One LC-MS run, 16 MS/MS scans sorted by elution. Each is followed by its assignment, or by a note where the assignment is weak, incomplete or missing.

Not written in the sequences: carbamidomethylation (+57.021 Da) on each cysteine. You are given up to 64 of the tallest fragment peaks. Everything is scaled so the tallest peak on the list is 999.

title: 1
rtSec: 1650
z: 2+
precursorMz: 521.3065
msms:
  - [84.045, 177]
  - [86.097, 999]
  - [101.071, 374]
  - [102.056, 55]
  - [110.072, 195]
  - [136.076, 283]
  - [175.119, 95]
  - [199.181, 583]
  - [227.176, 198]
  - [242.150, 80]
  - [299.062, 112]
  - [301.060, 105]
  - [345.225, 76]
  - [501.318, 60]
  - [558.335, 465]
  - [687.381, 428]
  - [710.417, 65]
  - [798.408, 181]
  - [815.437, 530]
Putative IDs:
1. LLQEGGVVAR, 99%
Calculated mass: 1040.5978 Da
Backbone bonds with an ion: 6 of 9
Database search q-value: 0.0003
Peaks accounted for: 86.097 L/I immonium, 199.181 a2, 815.437 y8, 558.335 y6, 687.381 y7, 101.071 Q immonium, 227.176 b2, 798.408 y8-NH3, 84.045 E-H2O immonium, 175.119 y1, 242.150 int(LQ), 345.225 y3, 501.318 y5, 102.056 E immonium

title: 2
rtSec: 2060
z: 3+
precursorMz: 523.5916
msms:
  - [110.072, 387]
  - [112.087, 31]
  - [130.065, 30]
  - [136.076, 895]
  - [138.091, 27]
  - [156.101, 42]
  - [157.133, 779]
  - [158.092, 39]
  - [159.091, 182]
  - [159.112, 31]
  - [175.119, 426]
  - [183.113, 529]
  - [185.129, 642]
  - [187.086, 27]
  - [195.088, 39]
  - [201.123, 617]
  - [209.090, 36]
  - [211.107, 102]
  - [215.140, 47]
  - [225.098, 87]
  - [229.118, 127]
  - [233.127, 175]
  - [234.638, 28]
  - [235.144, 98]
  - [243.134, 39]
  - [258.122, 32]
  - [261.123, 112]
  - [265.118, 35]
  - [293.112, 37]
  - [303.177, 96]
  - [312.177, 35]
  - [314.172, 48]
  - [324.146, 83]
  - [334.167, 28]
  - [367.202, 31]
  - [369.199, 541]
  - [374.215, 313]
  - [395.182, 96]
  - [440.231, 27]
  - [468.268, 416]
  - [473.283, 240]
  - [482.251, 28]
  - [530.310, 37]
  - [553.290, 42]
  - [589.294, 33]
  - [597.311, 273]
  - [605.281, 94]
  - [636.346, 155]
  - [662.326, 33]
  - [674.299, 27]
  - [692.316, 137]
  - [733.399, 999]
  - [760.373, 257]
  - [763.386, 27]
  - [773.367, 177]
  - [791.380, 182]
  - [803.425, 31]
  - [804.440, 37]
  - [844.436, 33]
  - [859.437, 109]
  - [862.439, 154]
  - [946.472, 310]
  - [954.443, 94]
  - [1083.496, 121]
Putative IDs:
1. EVAWHSVYEVGHR, 99%
Calculated mass: 1567.7532 Da
Backbone bonds with an ion: 9 of 12
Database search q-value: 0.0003
Peaks accounted for: 136.076 Y immonium, 201.123 a2, 369.199 y3, 175.119 y1, 468.268 y4, 110.072 H immonium, 946.472 y8, 597.311 y5, 760.373 y6, 159.091 W immonium, 791.380 b7-H2O, 692.316 b6-H2O, 229.118 b2, 1083.496 b9-H2O, 859.437 y7, 211.107 b2-H2O, 395.182 int(AWH), 605.281 b5-H2O, 954.443 b8-H2O, 225.098 int(HS), 324.146 int(WH), 195.088 int(GH), 158.092 y1-NH3, 293.112 int(YE), 265.118 int(YE-CO), 312.177 y2, 258.122 int(AW), 112.087 R-NH3 immonium, 234.638 y4^2+
Apparently also in the isolation window: ALEPYVAAGR, charge 2, m/z 523.79; its peaks: 185.129 b2, 303.177 y3, 314.172 b3, 374.215 y4, 473.283 y5, 636.346 y6, 733.399 y7, 862.439 y8

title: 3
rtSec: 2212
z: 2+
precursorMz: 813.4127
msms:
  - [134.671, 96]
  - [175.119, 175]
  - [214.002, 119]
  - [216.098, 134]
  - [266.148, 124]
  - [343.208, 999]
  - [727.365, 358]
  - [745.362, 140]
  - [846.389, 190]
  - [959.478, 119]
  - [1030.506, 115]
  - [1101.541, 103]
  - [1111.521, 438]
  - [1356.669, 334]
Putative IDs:
1. ATPPASAALTSEADPAR, 99%
Calculated mass: 1624.8057 Da
Backbone bonds with an ion: 9 of 16
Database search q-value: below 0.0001
Peaks accounted for: 343.208 y3, 727.365 y15^2+, 1356.669 y14, 846.389 y8, 175.119 y1, 745.362 y7, 266.148 int(PPA), 959.478 y9, 1030.506 y10, 1101.541 y11

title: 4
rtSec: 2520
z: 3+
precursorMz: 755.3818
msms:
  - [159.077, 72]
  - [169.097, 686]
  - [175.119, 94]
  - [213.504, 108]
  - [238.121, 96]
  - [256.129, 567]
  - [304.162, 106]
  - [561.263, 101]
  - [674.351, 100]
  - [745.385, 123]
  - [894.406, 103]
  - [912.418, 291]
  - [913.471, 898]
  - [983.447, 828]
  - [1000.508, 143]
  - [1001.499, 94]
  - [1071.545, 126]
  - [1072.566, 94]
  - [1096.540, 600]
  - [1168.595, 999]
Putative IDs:
1. AGGGVHSTSSAALPASPAALAGEER, 90%
Calculated mass: 2263.1193 Da
Backbone bonds with an ion: 11 of 24
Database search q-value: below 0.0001
Peaks accounted for: 1168.595 y12, 913.471 y9, 983.447 b12, 169.097 int(PA), 1096.540 b13, 256.129 int(PAS), 912.418 b11, 1000.508 y10, 1071.545 y11, 745.385 y7, 304.162 y2, 894.406 b11-H2O, 561.263 y5, 674.351 y6, 238.121 int(PAS-H2O), 175.119 y1, 159.077 int(SA)

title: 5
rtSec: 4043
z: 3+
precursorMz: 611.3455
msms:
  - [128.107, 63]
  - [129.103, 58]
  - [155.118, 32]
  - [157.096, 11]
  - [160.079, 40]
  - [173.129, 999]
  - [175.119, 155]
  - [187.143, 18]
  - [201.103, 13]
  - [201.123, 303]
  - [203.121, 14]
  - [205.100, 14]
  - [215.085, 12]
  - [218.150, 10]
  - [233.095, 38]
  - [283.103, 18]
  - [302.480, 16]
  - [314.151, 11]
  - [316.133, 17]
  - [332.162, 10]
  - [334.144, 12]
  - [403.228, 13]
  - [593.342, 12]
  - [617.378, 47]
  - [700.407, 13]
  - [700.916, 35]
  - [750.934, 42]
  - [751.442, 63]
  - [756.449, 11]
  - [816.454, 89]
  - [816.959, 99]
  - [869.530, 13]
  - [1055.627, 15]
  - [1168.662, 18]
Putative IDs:
1. TVMTTLNGQLRPVFVR, 90%
Calculated mass: 1831.0138 Da
Backbone bonds with an ion: 6 of 15
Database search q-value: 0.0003
Peaks accounted for: 173.129 a2, 201.123 b2, 175.119 y1, 816.959 y14^2+ iso1, 816.454 y14^2+, 751.442 y13^2+ iso1, 617.378 y5, 750.934 y13^2+, 233.095 int(MT), 1168.662 y10-NH3, 316.133 int(MTT-H2O), 205.100 int(MT-CO), 700.407 y12^2+, 869.530 y7-NH3, 593.342 y10^2+, 215.085 int(MT-H2O), 334.144 int(MTT), 756.449 y6-NH3, 314.151 b3-H2O, 332.162 b3

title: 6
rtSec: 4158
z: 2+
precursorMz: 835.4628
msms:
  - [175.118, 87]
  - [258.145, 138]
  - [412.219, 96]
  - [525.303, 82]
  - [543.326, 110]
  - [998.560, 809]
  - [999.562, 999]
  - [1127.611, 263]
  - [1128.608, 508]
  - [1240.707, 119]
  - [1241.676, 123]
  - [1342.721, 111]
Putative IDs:
1. SGLATIEPGSTLPIGTR, 90%
Calculated mass: 1668.9046 Da
Backbone bonds with an ion: 5 of 16
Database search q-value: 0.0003
Peaks accounted for: 999.562 y10 iso1, 998.560 y10, 1127.611 b12, 258.145 b3, 1240.707 y12, 543.326 y5, 412.219 b5-H2O, 175.118 y1, 525.303 b6-H2O

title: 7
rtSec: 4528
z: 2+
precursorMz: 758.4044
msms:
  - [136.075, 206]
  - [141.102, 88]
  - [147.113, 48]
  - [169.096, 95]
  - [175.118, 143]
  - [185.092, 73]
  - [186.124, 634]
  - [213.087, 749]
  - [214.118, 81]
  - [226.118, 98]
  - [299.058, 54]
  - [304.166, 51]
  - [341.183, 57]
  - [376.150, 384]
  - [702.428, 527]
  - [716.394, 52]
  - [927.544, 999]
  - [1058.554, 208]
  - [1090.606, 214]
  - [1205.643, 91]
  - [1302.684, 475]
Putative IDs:
1. NVPDYPQPGIIFR, 99%
Calculated mass: 1514.7882 Da
Backbone bonds with an ion: 6 of 12
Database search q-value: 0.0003
Peaks accounted for: 927.544 y8, 213.087 int(PD), 186.124 a2, 702.428 y6, 1302.684 y11, 376.150 int(PDY), 1090.606 y9, 136.075 Y immonium, 175.118 y1, 226.118 int(PQ), 1205.643 y10, 214.118 b2, 185.092 int(PD-CO)

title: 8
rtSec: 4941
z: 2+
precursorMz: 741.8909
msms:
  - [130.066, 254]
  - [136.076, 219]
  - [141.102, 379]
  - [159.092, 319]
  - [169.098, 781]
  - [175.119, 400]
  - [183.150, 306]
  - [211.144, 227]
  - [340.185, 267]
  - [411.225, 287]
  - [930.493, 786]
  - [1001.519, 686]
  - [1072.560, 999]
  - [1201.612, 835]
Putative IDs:
1. APLEAAGLDLDELR, 90%
Calculated mass: 1481.7726 Da
Backbone bonds with an ion: 6 of 13
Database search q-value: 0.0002
Peaks accounted for: 1072.560 y10, 1201.612 y11, 930.493 y8, 169.098 b2, 1001.519 y9, 175.119 y1, 141.102 a2, 183.150 int(PL-CO), 411.225 b4, 340.185 int(PLE), 211.144 int(PL)

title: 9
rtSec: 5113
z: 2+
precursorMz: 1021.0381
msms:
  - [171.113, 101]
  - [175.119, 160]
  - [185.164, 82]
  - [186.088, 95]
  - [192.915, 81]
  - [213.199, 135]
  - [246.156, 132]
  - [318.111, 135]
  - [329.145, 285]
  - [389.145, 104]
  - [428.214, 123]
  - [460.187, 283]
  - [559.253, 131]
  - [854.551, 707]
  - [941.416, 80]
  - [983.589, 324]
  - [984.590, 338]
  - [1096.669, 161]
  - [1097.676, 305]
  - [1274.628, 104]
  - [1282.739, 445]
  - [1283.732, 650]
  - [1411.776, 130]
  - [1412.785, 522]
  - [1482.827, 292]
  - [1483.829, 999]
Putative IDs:
1. AAMDAVAEGEIEPGTVIVIR, 90%
Calculated mass: 2040.0561 Da
Backbone bonds with an ion: 9 of 19
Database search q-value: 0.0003
Peaks accounted for: 854.551 y8, 1283.732 y12 iso1, 1282.739 y12, 984.590 y9 iso1, 983.589 y9, 1482.827 y14, 460.187 b5, 1096.669 y10, 175.119 y1, 318.111 int(AMD), 559.253 b6, 1411.776 y13, 389.145 b4

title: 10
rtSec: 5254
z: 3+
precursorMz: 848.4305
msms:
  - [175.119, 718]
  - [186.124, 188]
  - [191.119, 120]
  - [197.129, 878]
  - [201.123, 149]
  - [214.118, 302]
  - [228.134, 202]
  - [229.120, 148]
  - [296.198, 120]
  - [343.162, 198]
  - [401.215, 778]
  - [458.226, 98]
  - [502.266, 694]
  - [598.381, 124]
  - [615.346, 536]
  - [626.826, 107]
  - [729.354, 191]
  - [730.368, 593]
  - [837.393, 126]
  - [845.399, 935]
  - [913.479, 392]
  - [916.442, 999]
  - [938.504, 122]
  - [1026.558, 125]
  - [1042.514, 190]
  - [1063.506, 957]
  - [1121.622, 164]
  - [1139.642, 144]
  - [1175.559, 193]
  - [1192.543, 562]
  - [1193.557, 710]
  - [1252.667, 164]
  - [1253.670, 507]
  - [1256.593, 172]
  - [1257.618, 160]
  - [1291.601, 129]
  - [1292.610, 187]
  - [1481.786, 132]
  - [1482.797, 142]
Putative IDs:
1. VPVFTGHSLSINVEFADDITPER, 99%
Calculated mass: 2542.2704 Da
Backbone bonds with an ion: 13 of 22
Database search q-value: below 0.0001
Peaks accounted for: 916.442 y8, 1063.506 y9, 845.399 y7, 197.129 b2, 401.215 y3, 175.119 y1, 1193.557 y10 iso1, 502.266 y4, 730.368 y6, 1192.543 y10, 615.346 y5, 214.118 int(NV), 228.134 int(IN), 343.162 int(NVE), 1042.514 y19-NH3^2+, 186.124 int(NV-CO), 1292.610 y11 iso1, 1252.667 b12, 201.123 int(SL), 229.120 int(VE), 1291.601 y11, 938.504 b9, 296.198 b3, 626.826 b12^2+

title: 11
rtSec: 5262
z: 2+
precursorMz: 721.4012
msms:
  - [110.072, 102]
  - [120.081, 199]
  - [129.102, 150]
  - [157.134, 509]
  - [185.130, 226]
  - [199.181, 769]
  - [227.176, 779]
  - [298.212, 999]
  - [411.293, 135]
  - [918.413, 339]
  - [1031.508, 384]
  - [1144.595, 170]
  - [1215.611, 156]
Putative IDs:
1. ILAIIAELNNDDK, 90%
Calculated mass: 1440.7824 Da
Backbone bonds with an ion: 4 of 12
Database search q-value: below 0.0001
Peaks accounted for: 298.212 b3, 227.176 b2, 199.181 a2, 157.134 int(LA-CO), 1031.508 y9, 918.413 y8, 185.130 int(LA), 1144.595 y10, 1215.611 y11, 129.102 y1-H2O, 411.293 b4

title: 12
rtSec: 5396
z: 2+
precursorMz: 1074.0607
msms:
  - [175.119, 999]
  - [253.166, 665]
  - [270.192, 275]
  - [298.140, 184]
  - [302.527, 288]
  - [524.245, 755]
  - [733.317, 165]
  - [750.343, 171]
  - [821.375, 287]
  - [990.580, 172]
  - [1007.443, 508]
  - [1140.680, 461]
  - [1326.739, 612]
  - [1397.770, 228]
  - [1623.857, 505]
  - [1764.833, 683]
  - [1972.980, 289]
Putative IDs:
1. IRIPGLTFLEGEAPEGYER, 90%
Calculated mass: 2146.1059 Da
Backbone bonds with an ion: 7 of 18
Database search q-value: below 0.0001
Peaks accounted for: 175.119 y1, 524.245 y4, 1764.833 y16, 253.166 b2-NH3, 1326.739 b12, 1007.443 y9, 1623.857 b15, 1140.680 b10, 1972.980 b18, 821.375 y7, 270.192 b2, 1397.770 b13, 298.140 int(EAP), 750.343 y6, 733.317 y6-NH3

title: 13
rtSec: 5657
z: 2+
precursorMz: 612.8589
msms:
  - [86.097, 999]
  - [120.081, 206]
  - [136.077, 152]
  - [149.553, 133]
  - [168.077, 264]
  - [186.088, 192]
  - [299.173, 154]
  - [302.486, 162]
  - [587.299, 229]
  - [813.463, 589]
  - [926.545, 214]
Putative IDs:
1. QGLILIEWPR, 90%
Calculated mass: 1223.7026 Da
Backbone bonds with an ion: 4 of 9
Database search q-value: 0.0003
Peaks accounted for: 86.097 L/I immonium, 813.463 y6, 168.077 b2-H2O, 587.299 y4, 926.545 y7, 186.088 b2, 299.173 b3

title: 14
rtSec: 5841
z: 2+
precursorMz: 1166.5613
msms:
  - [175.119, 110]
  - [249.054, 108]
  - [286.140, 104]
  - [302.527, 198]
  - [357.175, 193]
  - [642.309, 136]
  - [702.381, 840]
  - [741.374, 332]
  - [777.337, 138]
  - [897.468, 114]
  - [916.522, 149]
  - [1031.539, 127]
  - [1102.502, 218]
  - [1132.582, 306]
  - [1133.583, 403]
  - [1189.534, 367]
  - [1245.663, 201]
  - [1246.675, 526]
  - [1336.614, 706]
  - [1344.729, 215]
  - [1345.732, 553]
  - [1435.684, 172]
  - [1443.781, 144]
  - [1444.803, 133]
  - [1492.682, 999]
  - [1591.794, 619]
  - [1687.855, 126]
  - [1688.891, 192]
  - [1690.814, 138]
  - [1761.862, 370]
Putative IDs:
1. GEVDAVAVVGVFSPIDESQEER, 90%
Calculated mass: 2331.1230 Da
Backbone bonds with an ion: 11 of 21
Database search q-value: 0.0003
Peaks accounted for: 1492.682 y13, 1336.614 y11, 1761.862 y16, 1189.534 y10, 741.374 b8, 1102.502 y9, 777.337 y6, 1690.814 y15, 642.309 b7, 897.468 b10, 175.119 y1, 286.140 b3
Apparently also in the isolation window: LQDSSIDEVVITDTIPLTESR, charge 2, m/z 1166.10; its peaks: 357.175 b3, 702.381 y6, 1031.539 y9, 1132.582 y10, 1245.663 y11, 1344.729 y12

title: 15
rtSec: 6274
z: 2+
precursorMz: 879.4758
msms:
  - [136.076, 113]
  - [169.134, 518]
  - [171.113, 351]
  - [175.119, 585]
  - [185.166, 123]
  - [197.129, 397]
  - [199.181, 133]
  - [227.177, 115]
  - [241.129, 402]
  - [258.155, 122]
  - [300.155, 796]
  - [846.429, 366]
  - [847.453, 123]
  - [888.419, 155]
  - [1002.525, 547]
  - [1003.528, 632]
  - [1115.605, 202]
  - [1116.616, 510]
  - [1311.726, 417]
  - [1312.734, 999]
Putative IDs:
1. LGEFPVLGVAEDTLAAR, 45%
2. IGEFPVLGVAEDTLAAR, 45%
Peaks accounted for under the best match: 300.155 b3, 1003.528 y10 iso1, 175.119 y1, 1002.525 y10, 169.134 int(PV-CO), 1311.726 y13, 197.129 int(PV), 846.429 y8, 171.113 b2, 1115.605 y11

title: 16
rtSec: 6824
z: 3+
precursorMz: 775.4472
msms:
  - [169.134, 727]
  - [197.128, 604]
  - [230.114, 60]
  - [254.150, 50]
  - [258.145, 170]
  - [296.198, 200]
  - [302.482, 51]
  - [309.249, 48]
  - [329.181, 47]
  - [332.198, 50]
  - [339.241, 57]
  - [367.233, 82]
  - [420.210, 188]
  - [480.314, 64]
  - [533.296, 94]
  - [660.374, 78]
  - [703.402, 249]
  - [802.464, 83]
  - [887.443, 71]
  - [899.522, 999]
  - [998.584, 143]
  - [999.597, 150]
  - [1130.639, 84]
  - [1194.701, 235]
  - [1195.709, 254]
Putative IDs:
1. TGVAFLALQTGAPVVPVGLIGTDK, 90%
Calculated mass: 2323.3151 Da
Backbone bonds with an ion: 10 of 23
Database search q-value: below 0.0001
Peaks accounted for: 899.522 y9, 169.134 int(PV-CO), 197.128 int(PV), 1195.709 y12 iso1, 703.402 y7, 1194.701 y12, 296.198 int(PVV), 420.210 y4, 258.145 b3, 998.584 y10, 533.296 y5, 1130.639 b12, 802.464 y8, 367.233 int(APVV), 660.374 b7, 230.114 int(QT), 332.198 int(AFL), 254.150 int(PVG), 329.181 b4

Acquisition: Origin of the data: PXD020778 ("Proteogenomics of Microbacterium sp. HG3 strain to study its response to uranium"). Origin (species): Microbacterium sp. Digested with trypsin. Instrument used: Q Exactive HF.